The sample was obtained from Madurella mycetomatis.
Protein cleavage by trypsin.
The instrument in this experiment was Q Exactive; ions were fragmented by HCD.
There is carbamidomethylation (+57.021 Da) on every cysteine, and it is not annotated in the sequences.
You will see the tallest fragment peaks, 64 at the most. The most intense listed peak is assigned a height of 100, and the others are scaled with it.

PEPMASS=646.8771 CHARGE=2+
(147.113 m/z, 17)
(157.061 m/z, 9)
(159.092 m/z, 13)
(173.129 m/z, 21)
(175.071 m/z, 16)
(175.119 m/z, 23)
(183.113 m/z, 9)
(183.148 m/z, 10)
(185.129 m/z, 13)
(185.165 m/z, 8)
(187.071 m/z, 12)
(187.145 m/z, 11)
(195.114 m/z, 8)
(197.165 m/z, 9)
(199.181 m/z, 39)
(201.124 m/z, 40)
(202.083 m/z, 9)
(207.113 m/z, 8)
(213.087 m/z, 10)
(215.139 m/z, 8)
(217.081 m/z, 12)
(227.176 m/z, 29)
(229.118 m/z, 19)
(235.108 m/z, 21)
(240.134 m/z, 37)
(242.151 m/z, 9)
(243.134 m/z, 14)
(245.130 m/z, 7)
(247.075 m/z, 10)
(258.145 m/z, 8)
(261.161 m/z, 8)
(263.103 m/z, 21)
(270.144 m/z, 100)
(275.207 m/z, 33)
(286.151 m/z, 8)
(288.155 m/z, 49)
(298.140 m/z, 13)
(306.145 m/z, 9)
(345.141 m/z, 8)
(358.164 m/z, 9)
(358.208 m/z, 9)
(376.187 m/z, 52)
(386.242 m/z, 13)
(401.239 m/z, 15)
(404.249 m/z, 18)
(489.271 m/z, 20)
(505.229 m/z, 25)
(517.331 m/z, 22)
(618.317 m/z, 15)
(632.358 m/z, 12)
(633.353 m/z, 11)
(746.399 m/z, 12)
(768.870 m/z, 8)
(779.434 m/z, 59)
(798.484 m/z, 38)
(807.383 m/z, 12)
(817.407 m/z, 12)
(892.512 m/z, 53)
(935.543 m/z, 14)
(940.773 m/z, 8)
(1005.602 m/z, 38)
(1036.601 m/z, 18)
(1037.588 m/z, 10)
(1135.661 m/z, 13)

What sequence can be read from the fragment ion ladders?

The neutral mass is 1291.740 Da for the 2+ precursor at m/z 646.8771.

y ladder (C-terminus first), start = water + proton (19.018):
y1 147.113: +128.095 = K
y2 275.207: +128.094 = K
y3 404.249: +129.042 = E
y4 517.331: +113.082 = L/I
y5 632.358: +115.027 = D
y6 779.434: +147.076 = F
y7 892.512: +113.078 = L/I
y8 1005.602: +113.090 = L/I
Interval from the last y ion to the full peptide (MH+): 287.14 = perhaps M + R, or T + W (order unknown)

b series read N-terminus first; origin at a proton (1.007):
b2 175.071: +174.064 = maybe S + S
b3 288.155: +113.084 = L/I
b4 401.239: +113.084 = L/I

These singly charged ions give only part of the sequence: <gap 174.064>LLLFDLEKK. Read L as L or I.

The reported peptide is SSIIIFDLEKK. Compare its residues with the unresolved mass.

174.064: SS, 174.064 by calculation
Calculated mass 1291.739 Da; observed 1291.740 Da.

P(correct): 99%
Explained peaks: 147.11 = y1 | 157.06 = b2-H2O | 175.07 = b2 | 270.14 = b3-H2O | 275.21 = y2 | 288.16 = b3 | 376.19 = internal IFD | 386.24 = y3-H2O | 401.24 = b4 | 404.25 = y3 | 489.27 = internal IIFD | 505.23 = internal FDLE | 517.33 = y4 | 632.36 = y5 | 779.43 = y6 | 892.51 = y7 | 1005.60 = y8